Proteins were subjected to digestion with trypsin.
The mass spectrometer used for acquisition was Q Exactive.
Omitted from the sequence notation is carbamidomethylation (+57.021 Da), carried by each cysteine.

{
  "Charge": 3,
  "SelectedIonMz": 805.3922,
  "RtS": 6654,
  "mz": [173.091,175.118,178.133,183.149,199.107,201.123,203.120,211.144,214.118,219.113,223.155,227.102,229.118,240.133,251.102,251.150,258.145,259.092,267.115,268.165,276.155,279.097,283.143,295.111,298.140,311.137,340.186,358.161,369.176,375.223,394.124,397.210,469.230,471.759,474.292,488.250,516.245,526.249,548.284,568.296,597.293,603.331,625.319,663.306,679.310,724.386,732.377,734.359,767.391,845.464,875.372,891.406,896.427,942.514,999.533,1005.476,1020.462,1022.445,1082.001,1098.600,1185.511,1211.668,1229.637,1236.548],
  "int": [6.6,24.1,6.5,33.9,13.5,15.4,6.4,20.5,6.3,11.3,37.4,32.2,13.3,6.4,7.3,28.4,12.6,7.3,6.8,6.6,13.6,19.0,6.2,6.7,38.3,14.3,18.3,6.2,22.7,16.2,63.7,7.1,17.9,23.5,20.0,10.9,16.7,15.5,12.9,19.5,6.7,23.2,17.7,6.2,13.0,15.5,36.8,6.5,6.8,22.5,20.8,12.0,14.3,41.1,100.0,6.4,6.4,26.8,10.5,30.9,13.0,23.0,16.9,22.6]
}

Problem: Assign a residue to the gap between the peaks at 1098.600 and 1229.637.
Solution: gap=131.037; residue=methionine (M); residue mass=131.040

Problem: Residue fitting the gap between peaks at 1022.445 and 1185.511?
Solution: The spacing comes out at 163.066. That corresponds to tyrosine (Y), residue mass 163.063.

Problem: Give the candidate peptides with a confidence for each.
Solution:
  YDDLPEAAFYMVGPIEEVVEK, 0.90

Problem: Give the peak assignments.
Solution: 183.15 [LP-CO internal], 199.11 [PE-CO internal], 201.12 [DL-CO internal], 211.14 [LP internal], 219.11 [AF internal], 227.10 [PE internal], 229.12 [DL internal], 251.10 [a2], 258.15 [y2-H2O], 259.09 [EE internal], 267.12 [YM-CO internal], 268.17 [GPI internal], 276.16 [y2], 279.10 [b2], 283.14 [FY-CO internal], 295.11 [YM internal], 298.14 [PEA internal], 311.14 [FY internal], 340.19 [LPE internal], 358.16 [EEV internal], 369.18 [PEAA internal], 375.22 [y3], 394.12 [b3], 397.21 [GPIE internal], 469.23 [PIEE internal], 471.76 [y8(2+)], 474.29 [y4], 516.25 [PEAAF internal], 568.30 [PIEEV internal], 603.33 [y5], 679.31 [PEAAFY internal], 732.38 [y6], 845.46 [y7], 875.37 [b8], 942.51 [y8], 999.53 [y9], 1022.45 [b9], 1098.60 [y10], 1185.51 [b10], 1229.64 [y11]

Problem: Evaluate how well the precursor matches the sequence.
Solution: Since the calculated m/z is 805.3873, the error works out to +6.1 ppm.

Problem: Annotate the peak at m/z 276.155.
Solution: The signal at m/z 276.155 corresponds to y2, namely the last 2 residues (EK), charge 1+.